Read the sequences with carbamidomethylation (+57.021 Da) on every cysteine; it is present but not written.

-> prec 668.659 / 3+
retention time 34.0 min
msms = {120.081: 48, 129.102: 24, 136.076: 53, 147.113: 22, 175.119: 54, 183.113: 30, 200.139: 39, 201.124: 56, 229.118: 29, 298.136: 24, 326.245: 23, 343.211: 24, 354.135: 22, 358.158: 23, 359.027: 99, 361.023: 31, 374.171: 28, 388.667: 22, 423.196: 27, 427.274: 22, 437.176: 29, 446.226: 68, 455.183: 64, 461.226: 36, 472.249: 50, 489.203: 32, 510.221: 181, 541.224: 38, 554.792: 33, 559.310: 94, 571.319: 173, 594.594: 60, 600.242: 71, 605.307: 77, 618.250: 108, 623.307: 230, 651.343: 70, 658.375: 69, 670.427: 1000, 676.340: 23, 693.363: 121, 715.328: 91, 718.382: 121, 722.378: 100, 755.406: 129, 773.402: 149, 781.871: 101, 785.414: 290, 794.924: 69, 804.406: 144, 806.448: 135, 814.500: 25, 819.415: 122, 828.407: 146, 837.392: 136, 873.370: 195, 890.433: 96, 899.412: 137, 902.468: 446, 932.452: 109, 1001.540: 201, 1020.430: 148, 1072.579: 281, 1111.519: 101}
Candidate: EVYACATHAVFSPPAVER
Reliability: strong
Other candidates: none close
Theoretical neutral mass: 2002.9571 Da
Explained intensity: 23%
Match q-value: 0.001
From protein: ribose-phosphate diphosphokinase (CHLRE_08g378850v5, A0A2K3DHX3)
Location: 346-363
Protein's organism: Chlamydomonas reinhardtii
Precursor neutral mass: 2002.955 Da
Order not fixed by the main ion series: E1-V2, Y3-H8, S12-P13, P14-E17
Peak annotations: {"175.12": "y1", "571.32": "y5", "755.41": "y7", "902.47": "y8", "1001.54": "y9", "1072.58": "y10", "229.12": "b2", "651.34": "y6-NH3", "374.17": "b3-H2O", "201.12": "a2", "120.08": "imm F", "136.08": "imm Y"}
Probably mixed in: TDHTYPTGFM(+15.99)DVISM(+15.99)EK (3+), giving y1 147.11, y4 510.22, b5 618.25, y5 623.31, y6 722.38, b8 873.37

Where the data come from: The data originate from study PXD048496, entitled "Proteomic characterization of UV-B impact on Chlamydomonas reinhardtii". Sample origin: Chlamydomonas reinhardtii. Experimental condition: material: cells, membrane-enriched pellet; treatment: control (UV-B blocked); time: 16 h; medium: High Salt Medium. Digest: trypsin. Data acquired on Q Exactive HF.